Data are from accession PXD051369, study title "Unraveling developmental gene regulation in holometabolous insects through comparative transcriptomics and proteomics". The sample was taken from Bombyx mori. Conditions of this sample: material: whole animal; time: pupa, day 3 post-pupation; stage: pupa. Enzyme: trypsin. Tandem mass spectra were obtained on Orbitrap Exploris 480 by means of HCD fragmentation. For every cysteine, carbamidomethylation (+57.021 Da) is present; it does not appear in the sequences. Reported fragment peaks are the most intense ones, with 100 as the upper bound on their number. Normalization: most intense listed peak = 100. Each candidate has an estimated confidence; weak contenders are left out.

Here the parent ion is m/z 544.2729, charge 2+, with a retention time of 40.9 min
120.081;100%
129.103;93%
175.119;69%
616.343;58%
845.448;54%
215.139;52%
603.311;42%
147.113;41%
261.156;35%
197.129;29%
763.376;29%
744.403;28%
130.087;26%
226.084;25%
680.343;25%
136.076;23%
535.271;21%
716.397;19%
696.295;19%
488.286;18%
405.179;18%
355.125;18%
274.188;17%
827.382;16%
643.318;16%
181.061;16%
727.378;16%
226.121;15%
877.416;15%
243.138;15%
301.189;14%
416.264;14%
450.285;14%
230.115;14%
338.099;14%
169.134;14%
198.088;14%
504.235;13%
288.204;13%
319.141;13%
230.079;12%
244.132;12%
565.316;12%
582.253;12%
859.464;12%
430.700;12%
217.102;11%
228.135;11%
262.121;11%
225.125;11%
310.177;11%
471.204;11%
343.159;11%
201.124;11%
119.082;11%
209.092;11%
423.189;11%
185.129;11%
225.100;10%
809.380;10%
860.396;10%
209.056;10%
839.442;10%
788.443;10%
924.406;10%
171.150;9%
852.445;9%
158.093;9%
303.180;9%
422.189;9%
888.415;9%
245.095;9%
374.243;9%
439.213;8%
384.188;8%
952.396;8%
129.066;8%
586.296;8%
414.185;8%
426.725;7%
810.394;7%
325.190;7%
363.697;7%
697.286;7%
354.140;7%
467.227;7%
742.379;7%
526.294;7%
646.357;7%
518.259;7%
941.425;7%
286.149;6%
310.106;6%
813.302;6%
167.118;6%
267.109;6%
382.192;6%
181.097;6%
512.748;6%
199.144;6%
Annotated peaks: 147.113 -> y1, 261.156 -> y2, 374.243 -> y3, 488.286 -> y4, 603.311 -> y5, 716.397 -> y6, 845.448 -> y7, 827.382 -> b7, 941.425 -> b8, 129.103 -> y1-H2O, 130.087 -> y1-NH3, 244.132 -> y2-NH3, 225.100 -> b2-H2O, 226.084 -> b2-NH3, 354.140 -> b3-H2O, 355.125 -> b3-NH3, 467.227 -> b4-H2O, 582.253 -> b5-H2O, 696.295 -> b6-H2O, 697.286 -> b6-NH3, 809.380 -> b7-H2O, 924.406 -> b8-NH3, 535.271 -> parent-H2O++, 343.159 -> internal LDN
Potential peptides:
- QNELDNLNK | 99%
PTMs: none
Calculated mass: 1086.5306 Da
Intensity explained: 32%
Bonds covered: 7 of 8
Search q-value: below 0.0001
Taxon: Bombyx mori
Observed mass: 1086.531 Da